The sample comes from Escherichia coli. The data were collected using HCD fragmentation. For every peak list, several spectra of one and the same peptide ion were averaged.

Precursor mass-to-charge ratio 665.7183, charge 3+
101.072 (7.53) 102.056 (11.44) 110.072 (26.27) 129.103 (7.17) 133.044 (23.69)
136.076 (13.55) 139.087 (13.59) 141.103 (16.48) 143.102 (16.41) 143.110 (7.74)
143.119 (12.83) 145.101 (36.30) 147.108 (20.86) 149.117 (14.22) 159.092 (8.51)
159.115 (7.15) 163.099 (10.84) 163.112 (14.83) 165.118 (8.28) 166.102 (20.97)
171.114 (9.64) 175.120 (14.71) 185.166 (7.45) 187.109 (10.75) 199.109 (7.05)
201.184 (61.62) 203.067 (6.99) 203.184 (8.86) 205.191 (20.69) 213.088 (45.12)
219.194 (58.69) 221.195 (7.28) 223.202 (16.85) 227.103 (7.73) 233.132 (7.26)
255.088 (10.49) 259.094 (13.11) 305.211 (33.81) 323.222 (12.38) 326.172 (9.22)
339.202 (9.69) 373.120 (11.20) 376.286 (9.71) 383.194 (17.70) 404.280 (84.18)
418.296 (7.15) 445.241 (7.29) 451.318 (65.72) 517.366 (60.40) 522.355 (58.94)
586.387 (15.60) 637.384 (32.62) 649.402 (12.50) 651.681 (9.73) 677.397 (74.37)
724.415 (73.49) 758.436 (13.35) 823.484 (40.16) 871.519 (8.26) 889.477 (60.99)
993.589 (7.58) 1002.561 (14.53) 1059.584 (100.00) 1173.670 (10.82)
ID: [+304.2054]-VLC[+57.0215]PDLGIVSDAK[+304.2054]
Probability correct: 0.99
Mods: an iTRAQ 8-plex tag on the N-terminus, carbamidomethylation on C3 and an iTRAQ 8-plex tag on K13; Chemical formula: C74[13C]14H151N21[15N]2O26S; Calculated mass: 1994.1332 Da; Backbone bonds with an ion: 11 of 12; Order taken from the database: P4-D5
Fragment assignments:
451.318 → y1
522.355 → y2
637.384 → y3
724.415 → y4
823.484 → y5
993.589 → y7
404.280 → b1
517.366 → b2
677.397 → b3
889.477 → b5
1002.561 → b6
1059.584 → b7
376.286 → a1
649.402 → a3
143.119 → int. LG-CO
159.115 → int. VS-CO
171.114 → int. LG
187.109 → int. VS
203.067 → int. SD
213.088 → int. PD
326.172 → int. PDL
373.120 → int. C[+57.0215]PD
383.194 → int. PDLG
133.044 → imm C(cam)
305.211 → intact tag